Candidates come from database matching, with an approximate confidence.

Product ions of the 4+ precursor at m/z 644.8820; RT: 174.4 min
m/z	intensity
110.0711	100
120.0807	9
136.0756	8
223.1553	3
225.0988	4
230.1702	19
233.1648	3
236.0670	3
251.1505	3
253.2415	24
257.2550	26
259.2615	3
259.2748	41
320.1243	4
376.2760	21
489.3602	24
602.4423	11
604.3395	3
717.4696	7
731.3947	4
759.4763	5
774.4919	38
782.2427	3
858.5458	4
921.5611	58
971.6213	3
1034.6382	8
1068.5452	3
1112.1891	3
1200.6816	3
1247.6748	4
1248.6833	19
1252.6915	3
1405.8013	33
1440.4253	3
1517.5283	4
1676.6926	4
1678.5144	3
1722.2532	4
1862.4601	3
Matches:
#1 [+229.1629]-GK[+229.1629]DVLYVGDHIFGDILK[+229.1629], probability 99%
Monoisotopic mass: 2575.4982 Da | Error: +0.3 ppm | Intensity explained: 68% | Backbone bonds with an ion: 11 of 16 | Protein: 5'-nucleotidase (MGAL_10B076097, A0A8B6C013)
Fragment ions:
imm(H) 110.0711
y6 921.5611
y5 774.4919
b9 1405.8013
y2 489.3602
y1 376.2760
intact tag 230.1702
y3 602.4423
imm(F) 120.0807
y7 1034.6382
imm(Y) 136.0756
y4 717.4696
b3 759.4763
int. FGD 320.1243
b4 858.5458
int. HI 251.1505
int. HI-CO 223.1553
b5 971.6213

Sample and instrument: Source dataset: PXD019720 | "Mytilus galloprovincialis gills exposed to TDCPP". Source species: Mytilus galloprovincialis. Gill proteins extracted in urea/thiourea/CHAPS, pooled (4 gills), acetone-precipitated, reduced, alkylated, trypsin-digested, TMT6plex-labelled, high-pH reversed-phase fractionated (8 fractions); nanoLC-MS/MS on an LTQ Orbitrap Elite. The digest was prepared with trypsin. Analysis was carried out on LTQ Orbitrap Elite.